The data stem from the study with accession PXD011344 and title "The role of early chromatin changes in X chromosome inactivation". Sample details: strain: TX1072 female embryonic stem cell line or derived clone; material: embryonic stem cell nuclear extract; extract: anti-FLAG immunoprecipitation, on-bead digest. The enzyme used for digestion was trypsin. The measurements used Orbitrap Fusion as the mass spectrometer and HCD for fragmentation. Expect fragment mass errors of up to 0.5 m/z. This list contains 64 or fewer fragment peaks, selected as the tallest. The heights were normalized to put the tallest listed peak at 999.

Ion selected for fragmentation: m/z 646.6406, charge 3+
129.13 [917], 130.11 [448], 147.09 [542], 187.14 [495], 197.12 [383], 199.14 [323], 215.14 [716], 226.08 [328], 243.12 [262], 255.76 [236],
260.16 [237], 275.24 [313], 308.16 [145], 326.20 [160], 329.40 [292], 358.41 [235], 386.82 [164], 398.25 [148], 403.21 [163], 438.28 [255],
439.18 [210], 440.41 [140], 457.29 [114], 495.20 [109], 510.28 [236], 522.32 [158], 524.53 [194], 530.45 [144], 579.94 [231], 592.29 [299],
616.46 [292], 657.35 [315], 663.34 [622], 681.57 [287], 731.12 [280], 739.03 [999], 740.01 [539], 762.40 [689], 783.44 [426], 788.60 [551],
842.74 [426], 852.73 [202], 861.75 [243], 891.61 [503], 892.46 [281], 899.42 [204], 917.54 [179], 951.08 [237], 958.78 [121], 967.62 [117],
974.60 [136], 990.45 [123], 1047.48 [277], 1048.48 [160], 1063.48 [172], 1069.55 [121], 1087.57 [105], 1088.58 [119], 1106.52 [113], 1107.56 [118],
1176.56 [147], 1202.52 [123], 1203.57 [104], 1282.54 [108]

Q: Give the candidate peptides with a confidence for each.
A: (-17.03)-QLTEHAVEGDCDFHILK (0.99)

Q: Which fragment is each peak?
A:
y1-H2O	129.13
y1	147.09
y3^2	187.14
a2	197.12
y4^2	255.76
y2	260.16
b3-H2O	308.16
b3	326.20
y5^2	329.40
y7^2 or b4-NH3	438.28
y4	510.28
y9^2	524.53
y10-H2O^2	579.94
b5	592.29
y5	657.35
b6	663.34
b7	762.40
b14^2	783.44
y8	990.45
y9	1047.48
y9+i	1048.48
b10	1063.48
y10	1176.56

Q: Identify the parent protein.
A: Alpha-2-HS-glycoprotein (Ahsg, P29699), residues 104 to 120.